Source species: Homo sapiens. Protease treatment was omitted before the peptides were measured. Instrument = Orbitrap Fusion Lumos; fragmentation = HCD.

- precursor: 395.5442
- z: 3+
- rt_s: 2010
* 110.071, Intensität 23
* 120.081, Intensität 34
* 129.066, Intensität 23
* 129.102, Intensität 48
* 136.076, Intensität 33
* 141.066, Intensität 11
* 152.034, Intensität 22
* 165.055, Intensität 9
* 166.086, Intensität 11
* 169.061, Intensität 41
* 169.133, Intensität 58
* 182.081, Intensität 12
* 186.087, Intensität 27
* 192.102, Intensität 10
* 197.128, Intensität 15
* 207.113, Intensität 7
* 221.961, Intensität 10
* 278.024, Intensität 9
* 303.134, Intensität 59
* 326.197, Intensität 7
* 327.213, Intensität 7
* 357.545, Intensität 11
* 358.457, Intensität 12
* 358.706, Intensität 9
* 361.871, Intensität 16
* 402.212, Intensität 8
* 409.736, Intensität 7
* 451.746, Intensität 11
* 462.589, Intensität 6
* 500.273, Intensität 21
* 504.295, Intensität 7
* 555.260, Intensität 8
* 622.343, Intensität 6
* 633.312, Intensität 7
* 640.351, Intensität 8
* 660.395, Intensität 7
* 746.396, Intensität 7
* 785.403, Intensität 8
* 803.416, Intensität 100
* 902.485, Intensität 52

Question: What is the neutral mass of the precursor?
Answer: Using (m/z − 1.00728) × 3, the mass is 1183.611 Da.

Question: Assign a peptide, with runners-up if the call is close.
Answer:
  GQPVGLRHTGY - 0.99

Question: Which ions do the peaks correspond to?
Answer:
y1 182.081
y5 633.312
y6 746.396
y7 803.416
y7++ 402.212
y8 902.485
y8++ 451.746
y9++ 500.273
b2 186.087
y7-H2O 785.403
b2-NH3 169.061
PV-CO internal 169.133
PV internal 197.128
GLR internal 327.213
PVGLRH internal 660.395
imm. H 110.071
imm. Y 136.076

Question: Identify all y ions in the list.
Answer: y1, y5, y6, y7, y8 and y9.

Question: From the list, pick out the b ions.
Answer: b2.

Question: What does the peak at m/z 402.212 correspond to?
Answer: Identity of m/z 402.212: y7++ - the last 7 residues (GLRHTGY), charge 2+.